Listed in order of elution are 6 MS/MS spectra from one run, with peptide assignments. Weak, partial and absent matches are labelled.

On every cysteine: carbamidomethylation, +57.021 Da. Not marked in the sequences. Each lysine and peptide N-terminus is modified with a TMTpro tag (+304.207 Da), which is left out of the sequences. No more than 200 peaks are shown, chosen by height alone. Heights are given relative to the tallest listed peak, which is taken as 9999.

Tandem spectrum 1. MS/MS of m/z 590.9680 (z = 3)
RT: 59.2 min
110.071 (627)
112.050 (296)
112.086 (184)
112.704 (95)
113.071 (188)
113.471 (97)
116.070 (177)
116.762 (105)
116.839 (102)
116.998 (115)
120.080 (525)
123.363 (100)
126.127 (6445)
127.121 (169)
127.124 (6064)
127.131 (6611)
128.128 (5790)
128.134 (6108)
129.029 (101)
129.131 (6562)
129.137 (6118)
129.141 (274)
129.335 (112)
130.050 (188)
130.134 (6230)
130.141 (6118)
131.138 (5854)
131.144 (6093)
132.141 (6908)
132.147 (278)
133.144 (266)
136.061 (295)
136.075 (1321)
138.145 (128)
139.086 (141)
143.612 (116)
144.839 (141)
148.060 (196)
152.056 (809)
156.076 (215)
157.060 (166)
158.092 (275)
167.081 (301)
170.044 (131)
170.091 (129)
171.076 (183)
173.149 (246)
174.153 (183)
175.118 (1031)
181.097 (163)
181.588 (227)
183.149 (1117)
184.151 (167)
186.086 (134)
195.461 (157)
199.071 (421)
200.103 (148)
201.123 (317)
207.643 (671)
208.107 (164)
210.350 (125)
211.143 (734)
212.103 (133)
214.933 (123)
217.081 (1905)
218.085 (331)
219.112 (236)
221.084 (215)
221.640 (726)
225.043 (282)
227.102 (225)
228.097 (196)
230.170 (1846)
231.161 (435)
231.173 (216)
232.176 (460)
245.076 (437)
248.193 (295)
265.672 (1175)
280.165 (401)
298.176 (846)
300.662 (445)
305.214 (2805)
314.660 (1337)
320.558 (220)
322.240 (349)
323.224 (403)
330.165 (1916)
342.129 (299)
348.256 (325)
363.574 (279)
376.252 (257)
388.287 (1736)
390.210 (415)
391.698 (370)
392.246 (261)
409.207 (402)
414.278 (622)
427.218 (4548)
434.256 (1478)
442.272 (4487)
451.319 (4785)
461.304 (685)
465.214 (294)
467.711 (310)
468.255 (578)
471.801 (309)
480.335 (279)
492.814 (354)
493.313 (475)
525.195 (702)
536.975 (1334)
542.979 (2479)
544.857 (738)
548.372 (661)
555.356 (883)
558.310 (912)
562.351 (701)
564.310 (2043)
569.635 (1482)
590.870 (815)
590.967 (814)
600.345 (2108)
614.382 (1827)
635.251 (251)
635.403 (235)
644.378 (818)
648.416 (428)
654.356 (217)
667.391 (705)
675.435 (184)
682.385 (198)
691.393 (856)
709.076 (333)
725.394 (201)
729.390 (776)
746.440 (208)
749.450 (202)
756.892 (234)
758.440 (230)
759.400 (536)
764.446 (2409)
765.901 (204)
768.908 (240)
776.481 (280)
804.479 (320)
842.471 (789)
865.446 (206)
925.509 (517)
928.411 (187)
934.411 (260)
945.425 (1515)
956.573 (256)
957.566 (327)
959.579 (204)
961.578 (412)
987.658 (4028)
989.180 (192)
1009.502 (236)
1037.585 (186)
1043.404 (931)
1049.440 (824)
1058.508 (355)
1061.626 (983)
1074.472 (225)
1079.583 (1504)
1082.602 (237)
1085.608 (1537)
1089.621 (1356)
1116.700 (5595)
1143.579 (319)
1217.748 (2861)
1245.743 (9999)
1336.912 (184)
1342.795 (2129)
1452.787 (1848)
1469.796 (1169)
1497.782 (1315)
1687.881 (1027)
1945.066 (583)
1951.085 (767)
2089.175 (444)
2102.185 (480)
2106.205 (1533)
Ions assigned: 175.118 [y1 +R], 390.210 [y4 +GSA], 600.345 [y6 +PL], 729.390 [y7 +E], 842.471 [y8 +L], 1143.579 [y11 +PGM[Oxidation]], 231.161 [b1(2+) +R], 314.660 [b2(2+) +S[Phospho]], 391.698 [b4(2+) +PG], 465.214 [b5(2+) +M[Oxidation]], 158.092 [y1-NH3], 925.509 [y9-CH4SO], 1079.583 [y11-CH4SO], 265.672 [b2-H3PO4(2+)], 558.310 [parent-H3PO4(3+)], 569.635 [parent-CH4SO(3+)], 590.967 [parent(3+)], 112.086 [imm R-NH3], 305.214 [whole tag], 126.127 [reporter], 127.121 [reporter], 127.124 [reporter], 127.131 [reporter], 128.128 [reporter], 128.134 [reporter], 129.131 [reporter], 129.137 [reporter], 129.141 [reporter], 130.134 [reporter], 130.141 [reporter], 131.138 [reporter], 131.144 [reporter], 132.141 [reporter], 132.147 [reporter], 133.144 [reporter]
Possible identities: {"RS[Phospho]PGM[Oxidation]LEPLGSAR": "75%"}

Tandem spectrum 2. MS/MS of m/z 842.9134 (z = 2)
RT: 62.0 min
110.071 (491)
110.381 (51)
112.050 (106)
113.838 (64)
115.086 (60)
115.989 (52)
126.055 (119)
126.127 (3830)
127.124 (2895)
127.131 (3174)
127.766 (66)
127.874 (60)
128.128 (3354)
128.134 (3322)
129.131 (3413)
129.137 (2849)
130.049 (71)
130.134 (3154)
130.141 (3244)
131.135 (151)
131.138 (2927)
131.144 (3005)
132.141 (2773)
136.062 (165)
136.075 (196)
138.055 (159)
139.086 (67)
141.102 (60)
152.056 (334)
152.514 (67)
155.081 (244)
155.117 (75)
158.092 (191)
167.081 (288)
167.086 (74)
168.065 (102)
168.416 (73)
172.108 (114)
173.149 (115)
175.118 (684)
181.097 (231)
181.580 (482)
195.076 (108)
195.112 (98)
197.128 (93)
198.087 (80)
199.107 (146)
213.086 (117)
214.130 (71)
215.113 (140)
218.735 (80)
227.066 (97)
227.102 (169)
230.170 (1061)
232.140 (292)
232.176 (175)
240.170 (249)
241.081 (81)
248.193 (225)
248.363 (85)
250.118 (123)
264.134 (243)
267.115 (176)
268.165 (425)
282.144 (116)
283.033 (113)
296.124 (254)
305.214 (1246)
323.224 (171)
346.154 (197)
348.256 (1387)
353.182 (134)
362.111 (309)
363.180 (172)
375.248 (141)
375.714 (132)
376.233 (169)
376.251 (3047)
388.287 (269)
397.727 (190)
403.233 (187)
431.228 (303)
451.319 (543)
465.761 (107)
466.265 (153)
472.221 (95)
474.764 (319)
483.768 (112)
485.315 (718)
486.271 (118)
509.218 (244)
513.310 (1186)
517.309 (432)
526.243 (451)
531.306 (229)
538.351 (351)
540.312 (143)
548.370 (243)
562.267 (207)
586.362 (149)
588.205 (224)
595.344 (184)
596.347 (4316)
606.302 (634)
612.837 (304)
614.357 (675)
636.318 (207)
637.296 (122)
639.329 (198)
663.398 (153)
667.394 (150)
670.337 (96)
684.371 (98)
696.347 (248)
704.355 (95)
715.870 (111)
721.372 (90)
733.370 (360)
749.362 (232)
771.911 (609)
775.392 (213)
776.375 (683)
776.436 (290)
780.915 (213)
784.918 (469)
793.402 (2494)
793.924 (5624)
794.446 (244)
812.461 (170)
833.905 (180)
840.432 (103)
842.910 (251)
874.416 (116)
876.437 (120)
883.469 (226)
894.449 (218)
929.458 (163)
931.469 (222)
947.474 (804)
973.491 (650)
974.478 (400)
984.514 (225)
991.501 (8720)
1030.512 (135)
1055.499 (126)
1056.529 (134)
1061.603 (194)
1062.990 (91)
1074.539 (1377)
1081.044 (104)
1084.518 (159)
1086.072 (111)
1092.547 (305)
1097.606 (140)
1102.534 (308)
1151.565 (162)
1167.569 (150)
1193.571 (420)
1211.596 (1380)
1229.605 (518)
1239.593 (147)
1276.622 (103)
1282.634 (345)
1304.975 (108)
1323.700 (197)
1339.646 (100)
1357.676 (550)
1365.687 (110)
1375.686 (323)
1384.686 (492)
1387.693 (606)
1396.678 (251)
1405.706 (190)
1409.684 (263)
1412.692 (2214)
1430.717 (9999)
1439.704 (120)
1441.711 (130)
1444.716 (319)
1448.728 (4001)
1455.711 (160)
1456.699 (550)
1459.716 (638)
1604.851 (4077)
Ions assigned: 175.118 [y1 +R], 232.140 [y2 +G], 363.180 [y3 +M], 526.243 [y4 +Y], 639.329 [y5 +I], 696.347 [y6 +G], 793.402 [y7 +P], 894.449 [y8 +T], 991.501 [y9 +P], 376.251 [b1 +A], 513.310 [b2 +H], 158.092 [y1-NH3], 214.130 [y2-H2O], 215.113 [y2-NH3], 346.154 [y3-NH3], 509.218 [y4-NH3], 776.375 [y7-NH3], 876.437 [y8-H2O], 973.491 [y9-H2O], 974.478 [y9-NH3], 1074.539 [y10-H3PO4], 1211.596 [y11-H3PO4], 606.302 [y11-H3PO4(2+)], 596.347 [b3-H3PO4], 794.446 [b5-H3PO4], 874.416 [b5-H2O], 474.764 [b7-H3PO4(2+)], 1061.603 [b8-H3PO4], 531.306 [b8-H3PO4(2+)], 612.837 [b9-H3PO4(2+)], 348.256 [a1], 485.315 [a2], 793.924 [parent-H3PO4(2+)], 833.905 [parent-H2O(2+)], 842.910 [parent(2+)], 155.081 [int PG], 181.097 [int PT-H2O], 199.107 [int PT], 268.165 [int PGI], 353.182 [int PTPG], 431.228 [int PGIY], 466.265 [int PTPGI], 562.267 [int PGIYM], 110.071 [imm H], 136.075 [imm Y], 305.214 [whole tag], 126.127 [reporter], 127.124 [reporter], 127.131 [reporter], 128.128 [reporter], 128.134 [reporter], 129.131 [reporter], 129.137 [reporter], 130.134 [reporter], 130.141 [reporter], 131.135 [reporter], 131.138 [reporter], 131.144 [reporter], 132.141 [reporter]
Possible identities: {"AHT[Phospho]PTPGIYMGR": "99%"}
Precursor mass error: -0.4 ppm | Species: Mus musculus

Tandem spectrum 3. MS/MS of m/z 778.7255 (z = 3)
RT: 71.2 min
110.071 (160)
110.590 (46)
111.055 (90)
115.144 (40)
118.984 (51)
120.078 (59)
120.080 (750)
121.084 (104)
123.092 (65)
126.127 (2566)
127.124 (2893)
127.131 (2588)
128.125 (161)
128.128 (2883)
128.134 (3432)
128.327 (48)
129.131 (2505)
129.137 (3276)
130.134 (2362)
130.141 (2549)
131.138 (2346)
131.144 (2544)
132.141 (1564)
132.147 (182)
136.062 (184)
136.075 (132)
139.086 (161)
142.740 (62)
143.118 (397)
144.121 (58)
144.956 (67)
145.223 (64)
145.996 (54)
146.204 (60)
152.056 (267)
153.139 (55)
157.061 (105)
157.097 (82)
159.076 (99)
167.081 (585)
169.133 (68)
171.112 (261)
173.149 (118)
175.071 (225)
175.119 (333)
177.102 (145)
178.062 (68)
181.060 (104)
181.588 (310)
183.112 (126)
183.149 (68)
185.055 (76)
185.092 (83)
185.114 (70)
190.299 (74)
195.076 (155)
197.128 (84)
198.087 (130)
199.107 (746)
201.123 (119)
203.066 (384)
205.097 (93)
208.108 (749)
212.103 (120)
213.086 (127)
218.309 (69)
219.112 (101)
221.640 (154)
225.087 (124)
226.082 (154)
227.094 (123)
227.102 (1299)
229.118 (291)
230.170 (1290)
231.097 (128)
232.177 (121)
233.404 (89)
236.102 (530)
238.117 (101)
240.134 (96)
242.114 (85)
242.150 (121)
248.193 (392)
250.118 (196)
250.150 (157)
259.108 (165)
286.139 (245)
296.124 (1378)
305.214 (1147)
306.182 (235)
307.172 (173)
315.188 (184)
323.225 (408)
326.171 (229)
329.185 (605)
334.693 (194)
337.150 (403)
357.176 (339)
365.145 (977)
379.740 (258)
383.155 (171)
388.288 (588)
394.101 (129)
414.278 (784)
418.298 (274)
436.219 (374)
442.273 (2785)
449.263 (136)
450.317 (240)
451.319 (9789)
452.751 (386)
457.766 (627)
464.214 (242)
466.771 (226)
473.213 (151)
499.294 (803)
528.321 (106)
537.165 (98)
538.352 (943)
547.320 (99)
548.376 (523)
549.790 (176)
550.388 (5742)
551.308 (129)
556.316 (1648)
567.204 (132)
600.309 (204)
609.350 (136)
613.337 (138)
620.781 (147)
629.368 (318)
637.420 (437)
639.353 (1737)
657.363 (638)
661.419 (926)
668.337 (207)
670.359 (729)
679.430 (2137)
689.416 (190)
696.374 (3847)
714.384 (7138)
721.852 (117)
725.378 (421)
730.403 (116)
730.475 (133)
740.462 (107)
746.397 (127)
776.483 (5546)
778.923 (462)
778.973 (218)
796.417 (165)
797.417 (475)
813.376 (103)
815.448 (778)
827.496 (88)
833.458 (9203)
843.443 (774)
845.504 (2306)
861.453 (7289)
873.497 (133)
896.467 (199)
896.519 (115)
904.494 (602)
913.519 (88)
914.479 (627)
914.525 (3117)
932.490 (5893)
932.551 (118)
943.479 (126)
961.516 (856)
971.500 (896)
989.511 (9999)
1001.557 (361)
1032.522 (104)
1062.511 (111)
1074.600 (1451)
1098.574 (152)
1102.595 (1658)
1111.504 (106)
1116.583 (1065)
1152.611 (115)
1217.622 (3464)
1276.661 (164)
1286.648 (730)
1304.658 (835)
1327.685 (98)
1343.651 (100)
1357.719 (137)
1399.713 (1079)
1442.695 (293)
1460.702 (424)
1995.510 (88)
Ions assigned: 451.319 [y1 +K], 550.388 [y2 +V], 679.430 [y3 +E], 776.483 [y4 +P], 943.479 [y5 +S[Phospho]], 442.273 [b1 +H], 221.640 [b1(2+)], 499.294 [b2 +G], 250.150 [b2(2+)], 556.316 [b3 +G], 657.363 [b4 +T], 329.185 [b4(2+)], 714.384 [b5 +G], 861.453 [b6 +F], 932.490 [b7 +A], 989.511 [b8 +G], 1102.595 [b9 +I], 1217.622 [b10 +D], 1304.658 [b11 +S], 661.419 [y3-H2O], 379.740 [y4-H2O(2+)], 845.504 [y5-H3PO4], 466.771 [y6-H3PO4(2+)], 639.353 [b4-H2O], 696.374 [b5-H2O], 843.443 [b6-H2O], 914.479 [b7-H2O], 971.500 [b8-H2O], 600.309 [b10-H2O(2+)], 1286.648 [b11-H2O], 1460.702 [b13-H3PO4], 414.278 [a1], 528.321 [a3], 629.368 [a4], 833.458 [a6], 904.494 [a7], 961.516 [a8], 1074.600 [a9], 1276.661 [a11], 143.118 [int GI-CO], 157.061 [int SS-H2O], 159.076 [int GT], 171.112 [int GI], 175.071 [int SS], 177.102 [int GF-CO], 185.055 [int DS-H2O], 199.107 [int PE-CO], 201.123 [int ID-CO], 203.066 [int DS], 205.097 [int GF], 219.112 [int FA], 227.102 [int PE], 229.118 [int ID], 242.150 [int AGI], 286.139 [int GID], 326.171 [int PEV], 357.176 [int AGID], 394.101 [int S[Phospho]PE], 110.071 [imm H], 120.080 [imm F], 305.214 [whole tag], 126.127 [reporter], 127.124 [reporter], 127.131 [reporter], 128.125 [reporter], 128.128 [reporter], 128.134 [reporter], 129.131 [reporter], 129.137 [reporter], 130.134 [reporter], 130.141 [reporter], 131.138 [reporter], 131.144 [reporter], 132.141 [reporter], 132.147 [reporter], 121.084 [imm F M+1], 144.121 [int GI-CO M+1]
Possible identities: {"HGGTGFAGIDSSS[Phospho]PEVK": "98%"}
Precursor mass error: -0.1 ppm | Species: Mus musculus | Cleavage: one end was not made by the enzyme

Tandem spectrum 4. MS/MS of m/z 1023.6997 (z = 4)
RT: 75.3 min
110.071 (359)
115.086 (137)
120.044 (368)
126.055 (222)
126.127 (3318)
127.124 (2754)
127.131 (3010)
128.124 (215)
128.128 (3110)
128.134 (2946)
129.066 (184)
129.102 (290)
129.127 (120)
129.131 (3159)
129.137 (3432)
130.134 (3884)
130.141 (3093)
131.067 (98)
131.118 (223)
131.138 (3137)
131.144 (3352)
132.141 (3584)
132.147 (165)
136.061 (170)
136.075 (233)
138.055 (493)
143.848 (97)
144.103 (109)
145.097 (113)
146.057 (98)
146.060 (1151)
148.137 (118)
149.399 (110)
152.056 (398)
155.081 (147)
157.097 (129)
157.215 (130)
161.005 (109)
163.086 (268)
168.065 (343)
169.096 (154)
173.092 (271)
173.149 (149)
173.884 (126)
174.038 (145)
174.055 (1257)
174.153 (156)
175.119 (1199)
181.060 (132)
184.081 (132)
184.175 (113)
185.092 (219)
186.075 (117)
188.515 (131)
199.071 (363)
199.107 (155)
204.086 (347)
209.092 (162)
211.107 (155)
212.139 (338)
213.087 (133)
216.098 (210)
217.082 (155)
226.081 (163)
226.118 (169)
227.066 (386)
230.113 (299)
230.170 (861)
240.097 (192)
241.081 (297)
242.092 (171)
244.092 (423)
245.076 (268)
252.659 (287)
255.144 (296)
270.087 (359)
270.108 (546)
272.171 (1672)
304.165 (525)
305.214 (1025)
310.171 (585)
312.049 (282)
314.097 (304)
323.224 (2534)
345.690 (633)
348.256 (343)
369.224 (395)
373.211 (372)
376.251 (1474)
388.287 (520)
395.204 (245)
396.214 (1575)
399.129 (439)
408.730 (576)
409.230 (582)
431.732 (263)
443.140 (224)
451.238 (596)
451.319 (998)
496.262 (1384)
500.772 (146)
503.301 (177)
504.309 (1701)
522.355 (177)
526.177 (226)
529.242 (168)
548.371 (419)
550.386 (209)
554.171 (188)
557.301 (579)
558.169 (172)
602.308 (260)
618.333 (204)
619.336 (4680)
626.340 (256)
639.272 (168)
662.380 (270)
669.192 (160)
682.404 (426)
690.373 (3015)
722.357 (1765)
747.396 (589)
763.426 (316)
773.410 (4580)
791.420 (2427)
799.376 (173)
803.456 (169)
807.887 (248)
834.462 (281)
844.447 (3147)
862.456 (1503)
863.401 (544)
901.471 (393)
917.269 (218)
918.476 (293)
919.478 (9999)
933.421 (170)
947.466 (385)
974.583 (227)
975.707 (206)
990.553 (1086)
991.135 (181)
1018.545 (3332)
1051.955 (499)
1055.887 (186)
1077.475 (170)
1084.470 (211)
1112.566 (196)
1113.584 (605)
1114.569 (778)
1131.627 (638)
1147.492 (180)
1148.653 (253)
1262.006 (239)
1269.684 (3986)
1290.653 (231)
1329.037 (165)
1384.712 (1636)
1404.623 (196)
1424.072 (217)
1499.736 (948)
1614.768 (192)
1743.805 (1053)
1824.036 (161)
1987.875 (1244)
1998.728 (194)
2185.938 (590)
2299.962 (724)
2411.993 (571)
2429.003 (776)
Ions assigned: no ion series assigned
Possible identities: no reliable match

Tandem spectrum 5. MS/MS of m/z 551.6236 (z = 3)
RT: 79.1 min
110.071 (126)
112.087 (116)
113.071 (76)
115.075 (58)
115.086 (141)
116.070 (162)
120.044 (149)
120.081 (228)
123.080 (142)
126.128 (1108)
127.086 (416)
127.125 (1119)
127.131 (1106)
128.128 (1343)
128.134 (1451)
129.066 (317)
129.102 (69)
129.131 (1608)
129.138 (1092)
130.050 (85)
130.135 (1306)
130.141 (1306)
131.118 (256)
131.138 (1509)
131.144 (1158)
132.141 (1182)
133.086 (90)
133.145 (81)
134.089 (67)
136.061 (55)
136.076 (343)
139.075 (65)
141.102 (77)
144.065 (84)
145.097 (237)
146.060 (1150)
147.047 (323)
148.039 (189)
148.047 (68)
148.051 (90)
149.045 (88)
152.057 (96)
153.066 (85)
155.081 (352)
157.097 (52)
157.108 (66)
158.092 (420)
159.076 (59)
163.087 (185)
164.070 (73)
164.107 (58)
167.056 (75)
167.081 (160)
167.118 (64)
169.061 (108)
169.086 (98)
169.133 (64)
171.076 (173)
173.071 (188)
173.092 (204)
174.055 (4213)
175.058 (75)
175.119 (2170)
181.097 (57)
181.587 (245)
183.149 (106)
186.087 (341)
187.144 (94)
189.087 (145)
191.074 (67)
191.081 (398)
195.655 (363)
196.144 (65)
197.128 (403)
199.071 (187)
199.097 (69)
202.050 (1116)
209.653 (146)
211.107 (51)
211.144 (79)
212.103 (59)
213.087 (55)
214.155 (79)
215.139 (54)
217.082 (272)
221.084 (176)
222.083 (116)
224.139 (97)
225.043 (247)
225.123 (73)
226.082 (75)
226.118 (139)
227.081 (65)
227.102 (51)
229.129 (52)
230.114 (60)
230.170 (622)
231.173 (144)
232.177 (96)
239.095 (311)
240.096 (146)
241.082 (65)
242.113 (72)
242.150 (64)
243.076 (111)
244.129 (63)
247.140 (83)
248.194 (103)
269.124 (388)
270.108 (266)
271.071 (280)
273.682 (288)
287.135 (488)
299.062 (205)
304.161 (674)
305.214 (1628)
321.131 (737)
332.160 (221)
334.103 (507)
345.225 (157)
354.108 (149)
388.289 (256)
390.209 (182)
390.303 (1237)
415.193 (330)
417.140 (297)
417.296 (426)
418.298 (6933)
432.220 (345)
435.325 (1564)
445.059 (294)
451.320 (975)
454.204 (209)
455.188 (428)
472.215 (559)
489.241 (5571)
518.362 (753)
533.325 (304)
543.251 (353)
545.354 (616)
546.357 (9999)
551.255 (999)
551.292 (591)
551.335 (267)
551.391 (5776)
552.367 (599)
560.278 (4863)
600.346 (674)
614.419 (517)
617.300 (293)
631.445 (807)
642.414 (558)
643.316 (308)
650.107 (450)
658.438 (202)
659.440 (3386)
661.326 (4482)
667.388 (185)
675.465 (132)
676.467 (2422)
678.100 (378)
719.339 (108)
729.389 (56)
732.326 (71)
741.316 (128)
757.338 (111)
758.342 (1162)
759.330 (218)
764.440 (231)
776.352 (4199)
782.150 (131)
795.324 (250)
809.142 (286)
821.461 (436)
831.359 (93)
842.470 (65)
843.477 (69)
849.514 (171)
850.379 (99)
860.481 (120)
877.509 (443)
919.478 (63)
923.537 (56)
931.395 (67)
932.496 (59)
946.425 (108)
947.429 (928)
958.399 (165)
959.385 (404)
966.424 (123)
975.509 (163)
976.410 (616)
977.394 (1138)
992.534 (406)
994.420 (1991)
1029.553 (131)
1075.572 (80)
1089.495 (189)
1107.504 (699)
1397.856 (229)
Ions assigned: 175.119 [y1 +R], 304.161 [y2 +E], 432.220 [y3 +Q], 489.241 [y4 +G], 560.278 [y5 +A], 661.326 [y6 +T], 776.352 [y7 +D], 994.420 [y8 +W[Dioxidation]], 1107.504 [y9 +L], 418.298 [b1 +L], 546.357 [b2 +Q], 659.440 [b3 +L], 877.509 [b4 +W[Dioxidation]], 992.534 [b5 +D], 157.108 [y1-H2O], 158.092 [y1-NH3], 287.135 [y2-NH3], 415.193 [y3-NH3], 472.215 [y4-NH3], 543.251 [y5-NH3], 643.316 [y6-H2O], 758.342 [y7-H2O], 759.330 [y7-NH3], 976.410 [y8-H2O], 977.394 [y8-NH3], 1089.495 [y9-H2O], 642.414 [b3-NH3], 860.481 [b4-NH3], 975.509 [b5-NH3], 1075.572 [b6-H2O], 390.303 [a1], 518.362 [a2], 631.445 [a3], 849.514 [a4], 129.066 [int AG], 145.097 [int TA-CO], 155.081 [int TA-H2O], 173.092 [int TA], 186.087 [int GQ], 189.087 [int DT-CO], 199.071 [int DT-H2O], 212.103 [int TAG-H2O], 214.155 [int QL-CO], 217.082 [int DT], 230.114 [int TAG], 242.150 [int QL], 332.160 [int LW[Dioxidation]], 334.103 [int W[Dioxidation]D], 112.087 [imm R-NH3], 305.214 [whole tag], 126.128 [reporter], 127.125 [reporter], 127.131 [reporter], 128.128 [reporter], 128.134 [reporter], 129.131 [reporter], 129.138 [reporter], 130.135 [reporter], 130.141 [reporter], 131.138 [reporter], 131.144 [reporter], 132.141 [reporter], 133.145 [reporter]
Possible identities: {"LQLW[Dioxidation]DTAGQER": "70%", "LQIW[Dioxidation]DTAGQER": "5%", "IQLW[Dioxidation]DTAGQER": "5%", "IQIW[Dioxidation]DTAGQER": "5%"}

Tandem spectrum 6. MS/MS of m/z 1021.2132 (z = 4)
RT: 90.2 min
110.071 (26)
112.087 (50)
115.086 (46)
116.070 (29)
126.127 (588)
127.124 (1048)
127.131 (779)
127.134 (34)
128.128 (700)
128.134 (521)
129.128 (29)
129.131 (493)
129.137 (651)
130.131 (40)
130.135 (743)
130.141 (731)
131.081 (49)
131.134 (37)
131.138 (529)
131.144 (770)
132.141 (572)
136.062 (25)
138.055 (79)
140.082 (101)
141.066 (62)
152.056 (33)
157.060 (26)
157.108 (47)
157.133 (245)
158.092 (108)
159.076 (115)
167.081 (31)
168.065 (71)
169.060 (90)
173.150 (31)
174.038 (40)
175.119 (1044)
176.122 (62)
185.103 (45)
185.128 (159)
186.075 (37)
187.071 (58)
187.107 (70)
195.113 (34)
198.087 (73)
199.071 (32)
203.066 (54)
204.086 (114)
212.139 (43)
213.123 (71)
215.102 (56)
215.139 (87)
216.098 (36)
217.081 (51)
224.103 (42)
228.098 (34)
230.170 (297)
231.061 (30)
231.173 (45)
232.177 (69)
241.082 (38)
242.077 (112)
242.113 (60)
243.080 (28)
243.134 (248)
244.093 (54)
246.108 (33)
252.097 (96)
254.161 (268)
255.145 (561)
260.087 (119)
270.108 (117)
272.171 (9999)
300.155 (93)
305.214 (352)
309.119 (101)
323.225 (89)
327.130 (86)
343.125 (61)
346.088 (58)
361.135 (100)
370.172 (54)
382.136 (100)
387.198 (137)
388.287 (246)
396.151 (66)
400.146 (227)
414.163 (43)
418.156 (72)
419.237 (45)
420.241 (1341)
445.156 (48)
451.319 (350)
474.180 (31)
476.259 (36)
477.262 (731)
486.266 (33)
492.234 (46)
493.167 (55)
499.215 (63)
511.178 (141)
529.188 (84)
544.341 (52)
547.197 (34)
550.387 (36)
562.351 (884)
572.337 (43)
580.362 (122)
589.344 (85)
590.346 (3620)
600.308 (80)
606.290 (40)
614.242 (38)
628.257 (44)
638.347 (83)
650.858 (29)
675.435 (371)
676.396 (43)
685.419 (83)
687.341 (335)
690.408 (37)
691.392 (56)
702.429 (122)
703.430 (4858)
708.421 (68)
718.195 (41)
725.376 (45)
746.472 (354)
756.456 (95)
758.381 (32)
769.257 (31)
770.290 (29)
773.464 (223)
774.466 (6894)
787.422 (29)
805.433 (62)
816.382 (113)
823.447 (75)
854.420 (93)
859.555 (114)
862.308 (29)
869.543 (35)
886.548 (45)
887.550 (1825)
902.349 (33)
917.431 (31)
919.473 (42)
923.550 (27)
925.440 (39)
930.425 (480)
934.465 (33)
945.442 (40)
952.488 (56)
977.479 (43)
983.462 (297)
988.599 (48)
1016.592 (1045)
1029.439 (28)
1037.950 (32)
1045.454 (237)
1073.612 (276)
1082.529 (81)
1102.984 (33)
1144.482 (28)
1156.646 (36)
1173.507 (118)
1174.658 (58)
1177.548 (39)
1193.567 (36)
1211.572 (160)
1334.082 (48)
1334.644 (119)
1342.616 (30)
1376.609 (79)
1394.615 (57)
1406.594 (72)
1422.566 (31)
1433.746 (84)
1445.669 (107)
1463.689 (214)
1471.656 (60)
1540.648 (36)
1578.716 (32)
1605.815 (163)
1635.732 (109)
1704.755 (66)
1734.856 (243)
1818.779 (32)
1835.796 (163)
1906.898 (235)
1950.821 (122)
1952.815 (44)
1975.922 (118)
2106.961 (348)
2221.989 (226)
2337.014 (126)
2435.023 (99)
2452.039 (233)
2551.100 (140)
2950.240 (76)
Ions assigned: 175.119 [y1 +R], 272.171 [y2 +P], 387.198 [y3 +D], 486.266 [y4 +V], 600.308 [y5 +N], 687.341 [y6 +S], 816.382 [y7 +E], 930.425 [y8 +N], 1045.454 [y9 +D], 1173.507 [y10 +Q], 1605.815 [y11 +K], 1734.856 [y12 +E], 925.440 [y13(2+) +D], 1906.898 [y14 +G], 1102.984 [y16(2+) +MS[Phospho]], 420.241 [b1 +N[Deamidated]], 477.262 [b2 +G], 590.346 [b3 +I], 703.430 [b4 +L], 774.466 [b5 +A], 887.550 [b6 +I], 1016.592 [b7 +E], 1073.612 [b8 +G], 1174.658 [b9 +T], 1433.746 [b12 +GSD], 157.108 [y1-H2O], 158.092 [y1-NH3], 254.161 [y2-H2O], 255.145 [y2-NH3], 370.172 [y3-NH3], 945.442 [y14-NH3(2+)], 1975.922 [y15-H3PO4], 2106.961 [y16-H3PO4], 2221.989 [y17-H3PO4], 2337.014 [y18-H3PO4], 2452.039 [y19-H3PO4], 2551.100 [y20-H3PO4], 572.337 [b3-H2O], 685.419 [b4-H2O], 756.456 [b5-H2O], 869.543 [b6-H2O], 1156.646 [b9-H2O], 562.351 [a3], 675.435 [a4], 746.472 [a5], 859.555 [a6], 988.599 [a7], 131.081 [int GT-CO], 141.066 [int GT-H2O], 157.133 [int LA-CO], 159.076 [int GT], 169.060 [int EG-H2O], 185.128 [int LA], 187.071 [int EG], 187.107 [int DV-CO], 198.087 [int GTG-H2O], 199.071 [int ES-H2O], 203.066 [int SD], 215.102 [int DV], 215.139 [int IE-CO], 216.098 [int GTG], 217.081 [int ES], 228.098 [int TGS-H2O], 231.061 [int DD], 242.077 [int GSD-H2O], 243.134 [int IE], 244.093 [int QD], 246.108 [int TGS], 260.087 [int GSD], 300.155 [int IEG], 346.088 [int DDD], 361.135 [int TGSD], 445.156 [int DVDD], 676.396 [int KQD], 690.408 [int EKQ], 805.433 [int DEKQ], 112.087 [imm R-NH3], 305.214 [whole tag], 126.127 [reporter], 127.124 [reporter], 127.131 [reporter], 127.134 [reporter], 128.128 [reporter], 128.134 [reporter], 129.128 [reporter], 129.131 [reporter], 129.137 [reporter], 130.131 [reporter], 130.135 [reporter], 130.141 [reporter], 131.134 [reporter], 131.138 [reporter], 131.144 [reporter], 132.141 [reporter], 176.122 [y1 M+1], 243.080 [int GSD-H2O M+1]
Possible identities: {"N[Deamidated]GILAIEGTGSDVDDDMS[Phospho]GDEKQDNESNVDPR": "90%"}
Precursor mass error: -0.1 ppm | Species: Mus musculus

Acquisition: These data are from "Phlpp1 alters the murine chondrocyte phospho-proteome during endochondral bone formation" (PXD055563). Sample from Mus musculus. Sample conditions: material: chondrocytes; extract: phosphopeptide enriched (Fe-NTA); fraction: 08. The digest was prepared with trypsin. What were the spectra measured on? Orbitrap Fusion Lumos.